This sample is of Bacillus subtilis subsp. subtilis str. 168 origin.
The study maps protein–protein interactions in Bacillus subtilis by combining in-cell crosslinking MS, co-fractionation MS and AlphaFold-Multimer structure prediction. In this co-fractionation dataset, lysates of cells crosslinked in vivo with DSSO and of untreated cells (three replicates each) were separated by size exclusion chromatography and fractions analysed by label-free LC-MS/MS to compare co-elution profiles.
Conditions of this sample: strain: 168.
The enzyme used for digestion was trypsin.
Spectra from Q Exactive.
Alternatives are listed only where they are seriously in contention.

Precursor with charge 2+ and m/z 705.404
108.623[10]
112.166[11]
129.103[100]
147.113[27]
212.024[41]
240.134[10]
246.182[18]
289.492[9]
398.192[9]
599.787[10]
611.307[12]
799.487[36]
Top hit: (pyro)-QNEKKPTLIEVK
Assignment confidence: 0.90
Elemental formula: C63H108N16O20
Explained intensity: 66%
Bond coverage: 3 of 11
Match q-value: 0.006
From protein: Transketolase (tkt, P45694)
Protein positions: 234-245
Species: Bacillus subtilis
Measured neutral mass: 1408.793 Da
Ions assigned: 129.103: y1-H2O; 147.113: y1; 246.182: y2; 611.307: b5; 799.487: y7